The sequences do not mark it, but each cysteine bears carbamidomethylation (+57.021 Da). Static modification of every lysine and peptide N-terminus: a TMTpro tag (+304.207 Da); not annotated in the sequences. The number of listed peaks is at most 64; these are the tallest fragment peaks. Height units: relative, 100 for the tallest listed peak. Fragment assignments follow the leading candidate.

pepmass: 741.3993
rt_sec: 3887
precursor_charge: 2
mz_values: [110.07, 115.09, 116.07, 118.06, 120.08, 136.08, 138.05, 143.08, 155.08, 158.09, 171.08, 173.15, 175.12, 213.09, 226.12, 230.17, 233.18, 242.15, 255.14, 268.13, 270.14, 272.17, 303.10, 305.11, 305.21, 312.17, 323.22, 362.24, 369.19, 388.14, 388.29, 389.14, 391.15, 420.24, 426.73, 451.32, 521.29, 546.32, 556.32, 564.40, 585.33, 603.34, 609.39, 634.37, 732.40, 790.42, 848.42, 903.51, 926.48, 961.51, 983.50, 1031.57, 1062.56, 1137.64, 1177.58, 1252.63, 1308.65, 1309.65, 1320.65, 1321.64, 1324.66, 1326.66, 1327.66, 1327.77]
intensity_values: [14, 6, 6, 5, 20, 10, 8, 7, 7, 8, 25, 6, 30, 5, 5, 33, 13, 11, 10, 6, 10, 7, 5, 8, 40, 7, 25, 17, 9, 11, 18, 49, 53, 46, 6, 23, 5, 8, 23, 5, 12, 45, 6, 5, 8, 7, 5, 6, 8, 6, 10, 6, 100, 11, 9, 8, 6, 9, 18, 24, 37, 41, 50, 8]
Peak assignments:
y10 1062.56
b1 420.24
intact tag 305.21
y1 175.12
y6 556.32
Y immonium 136.08
b6 983.50
y2-NH3 255.14
y4-NH3 369.19
b5 926.48
precursor-H2O++ 732.40
y1-NH3 158.09
y3-NH3 312.17
y2 272.17
y9 961.51
y8 848.42
b2 521.29
b3 634.37
Interpretation: DTIYEGIGGPR
Confidence: 99%
Formula: C59[13C]7H105N15[15N]2O21
Explained intensity: 32%
Cleavages seen: 7 of 10
Organism: Homo sapiens
Observed mass: 1480.784 Da
Specificity: one end was not made by the enzyme
Stretches of unproven order: Y4-E5, I7-G9

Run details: The sample derives from Homo sapiens. Digestion enzyme: trypsin. Fragment spectra were generated by HCD and measured on Orbitrap Exploris 480.